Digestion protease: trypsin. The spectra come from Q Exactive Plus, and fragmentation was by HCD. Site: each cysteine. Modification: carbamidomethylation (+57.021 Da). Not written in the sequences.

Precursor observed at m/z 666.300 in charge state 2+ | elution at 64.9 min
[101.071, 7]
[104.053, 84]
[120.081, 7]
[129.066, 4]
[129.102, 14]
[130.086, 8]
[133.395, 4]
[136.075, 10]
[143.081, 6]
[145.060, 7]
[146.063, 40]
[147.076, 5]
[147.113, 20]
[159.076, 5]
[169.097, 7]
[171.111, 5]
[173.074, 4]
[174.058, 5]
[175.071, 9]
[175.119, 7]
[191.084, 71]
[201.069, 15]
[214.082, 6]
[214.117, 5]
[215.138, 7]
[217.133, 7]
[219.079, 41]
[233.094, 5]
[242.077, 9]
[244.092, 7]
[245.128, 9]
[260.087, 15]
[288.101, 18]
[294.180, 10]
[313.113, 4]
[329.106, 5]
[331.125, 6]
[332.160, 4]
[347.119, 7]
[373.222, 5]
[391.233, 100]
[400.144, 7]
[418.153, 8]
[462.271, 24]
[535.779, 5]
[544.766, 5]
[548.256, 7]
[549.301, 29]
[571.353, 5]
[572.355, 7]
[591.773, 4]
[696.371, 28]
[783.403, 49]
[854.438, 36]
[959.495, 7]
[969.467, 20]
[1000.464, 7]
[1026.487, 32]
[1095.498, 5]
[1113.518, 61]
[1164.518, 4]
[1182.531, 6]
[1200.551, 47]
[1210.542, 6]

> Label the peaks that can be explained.
y1+ 147.113, y2+ 294.180, y3+ 391.233, y4+ 462.271, y5+ 549.301, y6+ 696.371, y7+ 783.403, y8+ 854.438, y9+ 969.467, y10+ 1026.487, y11+ 1113.518, y12+ 1200.551, b2+ 219.079, y1-H2O+ 129.102, y1-NH3+ 130.086, y3-H2O+ 373.222, y11-H2O+ 1095.498, y11-H2O++ 548.256, y12-H2O+ 1182.531, y12-H2O++ 591.773, b2-H2O+ 201.069, b3-H2O+ 288.101, a2+ 191.084, int. SG 145.060, int. SS-CO 147.076, int. AS 159.076, int. AP 169.097, int. SS 175.071, int. PF-CO 217.133, int. SGD-H2O 242.077, int. GDA 244.092, int. PF 245.128, int. SGD 260.087, int. SGDA 331.125, int. SSGD 347.119, M immonium 104.053, F immonium 120.081

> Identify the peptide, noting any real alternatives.
MSSGDASFSAPFK, probability 99%

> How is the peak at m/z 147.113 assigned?
The peak at m/z 147.113 is the ion y1+, which here means the last residue (K), charge 1+.

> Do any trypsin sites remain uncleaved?
No missed cleavages.

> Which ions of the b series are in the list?
b2.

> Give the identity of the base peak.
Peak m/z 391.233 -> y3+: the last 3 residues (PFK), charge 1+.